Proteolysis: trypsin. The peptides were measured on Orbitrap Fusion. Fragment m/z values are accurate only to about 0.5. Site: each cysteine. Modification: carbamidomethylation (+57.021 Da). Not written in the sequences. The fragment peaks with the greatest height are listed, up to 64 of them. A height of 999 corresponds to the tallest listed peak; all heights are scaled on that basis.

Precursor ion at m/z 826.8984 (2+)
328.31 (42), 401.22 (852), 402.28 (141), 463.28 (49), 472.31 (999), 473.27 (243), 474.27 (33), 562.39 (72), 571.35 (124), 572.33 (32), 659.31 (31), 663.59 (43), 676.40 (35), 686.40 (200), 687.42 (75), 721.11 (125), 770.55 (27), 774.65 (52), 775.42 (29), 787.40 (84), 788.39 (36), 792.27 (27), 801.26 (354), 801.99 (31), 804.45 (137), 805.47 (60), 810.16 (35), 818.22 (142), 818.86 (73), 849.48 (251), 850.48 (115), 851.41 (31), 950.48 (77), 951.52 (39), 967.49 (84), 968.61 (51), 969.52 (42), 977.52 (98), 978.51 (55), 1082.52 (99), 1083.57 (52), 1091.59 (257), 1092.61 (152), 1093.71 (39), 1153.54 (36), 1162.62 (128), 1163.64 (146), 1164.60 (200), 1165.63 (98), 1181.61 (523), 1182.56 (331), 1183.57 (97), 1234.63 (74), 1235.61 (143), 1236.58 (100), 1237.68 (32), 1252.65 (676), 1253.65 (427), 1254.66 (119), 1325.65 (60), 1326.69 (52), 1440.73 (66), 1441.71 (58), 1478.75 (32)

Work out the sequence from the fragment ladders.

Precursor at m/z 826.8984 and 2+, hence neutral mass 1651.782 Da.

y ions, from the C-terminus, starting at water plus a proton (19.018):
y 401.22: +382.20 = an open gap
y 472.31: +71.09 = A
y 571.35: +99.04 = V
y 686.40: +115.05 = D
y 849.48: +163.08 = Y
y 977.52: +128.04 = K/Q
y 1091.59: +114.07 = N
y 1162.62: +71.03 = A
y 1325.65: +163.03 = Y
y 1440.73: +115.08 = D
The gap from the last y ion to the whole peptide (MH+) is 212.06, which corresponds to perhaps D + P, or L/I + V (order unknown)

The b series is read from the N-terminus and starts from a proton (1.007):
b 328.31: +327.30 = an open gap
b 562.39: +234.08 = perhaps A + Y, or F + S, or H + P, or M(+15.99) + S (order unknown)
b 676.40: +114.01 = N
b 804.45: +128.05 = K/Q
b 967.49: +163.04 = Y
b 1082.52: +115.03 = D
b 1181.61: +99.09 = V
b 1252.65: +71.04 = A
b 1478.75: +226.10 = perhaps E + P, or L/I + L/I (order unknown)
Mass difference, last b ion to MH+ minus H2O: 156.03 = R

Reading, N- to C-terminus: [212.06 Da]DYAN(K/Q)YDVA[226.10 Da]R (unresolved stretches are given as masses).

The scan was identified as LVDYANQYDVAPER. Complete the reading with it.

212.06 = LV (calculated 212.152)
226.10 = PE (calculated 226.095)
The whole peptide comes to 1651.784 Da, against 1651.782 measured.

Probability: 99%
Assigned peaks:
401.22 y3
472.31 y4
571.35 y5
686.40 y6
849.48 y7
977.52 y8
1091.59 y9
1162.62 y10
1325.65 y11
663.59 y11^2
1440.73 y12
721.11 y12^2
770.55 y13^2
328.31 b3
562.39 b5
676.40 b6
804.45 b7
967.49 b8
1082.52 b9
1181.61 b10
1252.65 b11
1478.75 b13
659.31 b6-NH3
787.40 b7-NH3
950.48 b8-NH3
1163.64 b10-H2O
1164.60 b10-NH3
1234.63 b11-H2O
1235.61 b11-NH3
463.28 a4
1153.54 a10
818.22 precursor-H2O^2
402.28 y3 isotope
572.33 y5 isotope
687.42 y6 isotope
788.39 b7-NH3 isotope
805.47 b7 isotope
850.48 y7 isotope
951.52 b8-NH3 isotope
968.61 b8 isotope
978.51 y8 isotope
1083.57 b9 isotope
1092.61 y9 isotope
1165.63 b10-NH3 isotope
1182.56 b10 isotope
1236.58 b11-NH3 isotope
1253.65 b11 isotope
1326.69 y11 isotope
1441.71 y12 isotope